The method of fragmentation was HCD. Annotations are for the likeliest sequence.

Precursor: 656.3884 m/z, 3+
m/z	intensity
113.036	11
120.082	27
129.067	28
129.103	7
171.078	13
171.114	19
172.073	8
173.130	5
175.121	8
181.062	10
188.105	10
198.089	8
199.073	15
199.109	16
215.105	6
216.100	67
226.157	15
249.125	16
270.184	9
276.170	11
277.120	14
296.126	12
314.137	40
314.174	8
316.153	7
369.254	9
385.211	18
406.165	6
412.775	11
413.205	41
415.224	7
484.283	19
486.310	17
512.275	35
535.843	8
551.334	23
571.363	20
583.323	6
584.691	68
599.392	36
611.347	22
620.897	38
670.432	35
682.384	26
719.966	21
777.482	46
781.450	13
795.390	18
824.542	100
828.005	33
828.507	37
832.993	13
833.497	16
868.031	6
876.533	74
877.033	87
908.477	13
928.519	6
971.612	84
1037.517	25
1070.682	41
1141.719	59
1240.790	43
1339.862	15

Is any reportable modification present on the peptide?
No modification to report.

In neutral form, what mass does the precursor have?
By the relation M = (m/z − 1.00728) × 3, M is 1966.143 Da.

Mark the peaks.
imm F = 120.082, internal VA = 171.114, y1 = 175.121, a2 = 188.105, b2-H2O = 198.089, b2-NH3 = 199.073, internal PT = 199.109, internal DV = 215.105, b2 = 216.100, internal PK = 226.157, internal VVA = 270.184, y2 = 276.170, b3-NH3 = 296.126, internal PTD = 314.137, internal DVV = 314.174, internal TDV = 316.153, internal VVVA = 369.254, y7++ = 412.775, internal PTDV = 413.205, internal TDVV = 415.224, y8++ = 486.310, internal PTDVV = 512.275, y9++ = 535.843, y10++ = 571.363, y16+++ = 584.691, y5 = 599.392, internal PTDVVV = 611.347, y11++ = 620.897, y12++ = 670.432, y13++ = 719.966, y14++ = 777.482, y7 = 824.542, y15++ = 828.005, y15++ 13C = 828.507, y16++ = 876.533, y16++ 13C = 877.033, y8 = 971.612, y9 = 1070.682, y10 = 1141.719, y11 = 1240.790, y12 = 1339.862

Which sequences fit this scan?
TNPTDVVVAVFPKPLITR
Confidence in the match: 0.99